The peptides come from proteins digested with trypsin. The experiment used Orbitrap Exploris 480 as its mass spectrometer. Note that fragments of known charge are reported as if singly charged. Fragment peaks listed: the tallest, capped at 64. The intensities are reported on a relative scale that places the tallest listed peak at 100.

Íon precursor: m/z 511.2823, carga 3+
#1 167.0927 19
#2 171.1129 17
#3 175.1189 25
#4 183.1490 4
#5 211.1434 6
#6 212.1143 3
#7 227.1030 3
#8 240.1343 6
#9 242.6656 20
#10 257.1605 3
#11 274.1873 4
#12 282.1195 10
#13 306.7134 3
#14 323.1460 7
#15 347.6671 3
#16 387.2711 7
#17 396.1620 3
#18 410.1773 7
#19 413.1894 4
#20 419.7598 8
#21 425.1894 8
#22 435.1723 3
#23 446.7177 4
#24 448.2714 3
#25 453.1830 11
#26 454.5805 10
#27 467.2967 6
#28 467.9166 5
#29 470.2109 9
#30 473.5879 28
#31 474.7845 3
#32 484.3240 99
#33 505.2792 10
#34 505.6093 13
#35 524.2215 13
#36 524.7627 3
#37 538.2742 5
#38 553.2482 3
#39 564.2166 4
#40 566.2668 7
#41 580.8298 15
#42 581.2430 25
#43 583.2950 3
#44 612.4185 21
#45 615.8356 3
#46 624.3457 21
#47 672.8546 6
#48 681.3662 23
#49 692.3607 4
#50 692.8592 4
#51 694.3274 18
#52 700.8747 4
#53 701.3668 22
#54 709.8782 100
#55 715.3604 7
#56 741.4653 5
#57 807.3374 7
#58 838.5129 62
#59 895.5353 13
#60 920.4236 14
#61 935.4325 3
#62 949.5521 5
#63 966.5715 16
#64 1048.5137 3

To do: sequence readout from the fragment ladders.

Charge 3+ and m/z 511.2823 put the neutral mass of the precursor at 1530.825 Da.

y series, read from the C-terminus, beginning at water plus a proton (19.018):
y1 175.1189: +156.1011 = R
y2 274.1873: +99.0684 = V
y3 387.2711: +113.0838 = L/I
y4 484.3240: +97.0529 = P
y5 612.4185: +128.0945 = K
y6 741.4653: +129.0468 = E
y7 838.5129: +97.0476 = P
y8 966.5715: +128.0586 = Q
Between the last y ion and the whole peptide (MH+): 565.26 = a stretch of undetermined residues

Starting from a proton (1.007), the b series reads from the N-terminus:
b2 171.1129: +170.1056 = a gap that may be A + V, or G + L/I (this step gives no order)
b? 566.2668: +395.1539 = a stretch of undetermined residues
b? 694.3274: +128.0606 = Q
b? 920.4236: +226.0962 = a gap that may be E + P (this step gives no order)
b? 1048.5137: +128.0901 = K

What the steps support is [gap 170.1056][gap 395.1539]QPEKPLVR; they leave the rest open. Mass does not tell L from I, so L stands for either.

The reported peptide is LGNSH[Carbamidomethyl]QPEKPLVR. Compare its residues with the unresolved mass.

170.1056 = LG (calculated 170.106)
395.1539 = NSH[Carbamidomethyl] (calculated 395.155)
Peptide mass: 1530.827 Da (calculated).

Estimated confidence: high, 90%
Peak assignments:
  171.1129 b2
  175.1189 y1
  183.1490 int(PL-CO)
  211.1434 int(PL)
  227.1030 int(PE)
  242.6656 y4++
  257.1605 a3
  274.1873 y2
  282.1195 int(SH[Carbamidomethyl])
  306.7134 y5++
  323.1460 int(H[Carbamidomethyl]Q)
  347.6671 b6++
  387.2711 y3
  396.1620 int(NSH[Carbamidomethyl])
  410.1773 int(SH[Carbamidomethyl]Q)
  419.7598 y7++
  453.1830 int(GNSH[Carbamidomethyl])
  454.5805 y11+++
  467.2967 y4-NH3
  473.5879 y12+++
  474.7845 y8-H2O++
  484.3240 y4
  505.2792 precursor-H2O+++
  505.6093 precursor-NH3+++
  524.2215 int(NSH[Carbamidomethyl]Q)
  524.7627 b9++
  538.2742 a5
  566.2668 b5
  580.8298 y9++
  612.4185 y5
  615.8356 y10-NH3++
  624.3457 y10++
  672.8546 y11-NH3++
  681.3662 y11++
  694.3274 b6
  700.8747 y12-H2O++
  701.3668 y12-NH3++
  709.8782 y12++
  741.4653 y6
  838.5129 y7
  920.4236 b8
  949.5521 y8-NH3
  966.5715 y8
  1048.5137 b9